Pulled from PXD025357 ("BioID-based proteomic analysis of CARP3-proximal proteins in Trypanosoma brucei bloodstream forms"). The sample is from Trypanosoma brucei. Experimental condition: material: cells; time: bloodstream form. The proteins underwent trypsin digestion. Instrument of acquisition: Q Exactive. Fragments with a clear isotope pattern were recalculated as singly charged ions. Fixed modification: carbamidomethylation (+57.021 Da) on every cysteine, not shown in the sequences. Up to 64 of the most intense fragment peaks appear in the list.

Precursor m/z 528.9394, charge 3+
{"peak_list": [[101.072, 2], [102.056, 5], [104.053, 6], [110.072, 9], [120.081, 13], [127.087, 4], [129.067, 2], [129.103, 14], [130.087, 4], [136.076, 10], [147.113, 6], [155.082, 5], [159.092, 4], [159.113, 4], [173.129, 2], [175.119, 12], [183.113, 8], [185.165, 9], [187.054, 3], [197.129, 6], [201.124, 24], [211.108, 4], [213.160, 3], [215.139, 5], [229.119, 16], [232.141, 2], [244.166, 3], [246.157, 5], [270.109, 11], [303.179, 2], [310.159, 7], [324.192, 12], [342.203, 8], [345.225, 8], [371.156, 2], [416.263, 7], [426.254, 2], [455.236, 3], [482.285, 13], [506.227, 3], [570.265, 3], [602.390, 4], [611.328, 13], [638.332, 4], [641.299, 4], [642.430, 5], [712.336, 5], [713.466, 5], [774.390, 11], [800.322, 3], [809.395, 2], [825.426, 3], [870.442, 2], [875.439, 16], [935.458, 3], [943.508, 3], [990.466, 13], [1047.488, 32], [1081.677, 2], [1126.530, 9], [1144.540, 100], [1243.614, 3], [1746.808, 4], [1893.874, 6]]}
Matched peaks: y1 +R (175.12), y2 +A (246.16), y3 +V (345.23), y4 +H (482.29), y5 +E (611.33), y6 +Y (774.39), y7 +T (875.44), y8 +D (990.47), y9 +G (1047.49), y10 +P (1144.54), y11 +V (1243.61), b2 +EV (229.12), b3 +L (342.20), y10-H2O (1126.53), b2-H2O (211.11), b3-H2O (324.19), a1 (102.06), a2 (201.12), internal PG-CO (127.09), internal PG (155.08), internal VL-CO (185.17), internal VP (197.13), internal VL (213.16), internal PGD (270.11), internal PGDT (371.16), immonium H (110.07), immonium Y (136.08)
Sequences that fit:
1. EVLVPGDTYEHVAR (confident, 99%)
Mods: none
Backbone bonds with an ion: 12 of 13
From protein: Uncharacterized protein (Tb08.29H22.750, Q57VZ8)
Protein positions: 301-314
Species: Trypanosoma brucei